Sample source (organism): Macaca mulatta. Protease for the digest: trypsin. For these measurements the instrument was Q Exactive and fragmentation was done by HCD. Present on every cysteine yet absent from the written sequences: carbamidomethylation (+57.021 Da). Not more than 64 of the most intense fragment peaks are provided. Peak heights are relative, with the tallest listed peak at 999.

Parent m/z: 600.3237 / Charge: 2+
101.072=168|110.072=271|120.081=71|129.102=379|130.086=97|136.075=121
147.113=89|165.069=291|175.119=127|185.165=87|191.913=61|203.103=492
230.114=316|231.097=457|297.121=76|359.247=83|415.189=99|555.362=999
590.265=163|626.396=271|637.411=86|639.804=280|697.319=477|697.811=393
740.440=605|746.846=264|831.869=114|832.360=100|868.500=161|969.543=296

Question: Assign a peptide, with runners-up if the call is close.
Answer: TETQNAPVALR
Match confidence: secure

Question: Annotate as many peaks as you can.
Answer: 175.119 y1, 555.362 y5, 626.396 y6, 740.440 y7, 868.500 y8, 969.543 y9, 231.097 b2, 203.103 a2, 230.114 int(TQ), 101.072 immonium Q

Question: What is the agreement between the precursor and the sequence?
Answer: Computed m/z 600.3226, giving +1.9 ppm error.

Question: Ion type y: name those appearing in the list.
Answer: y1, y5, y6, y7, y8 and y9.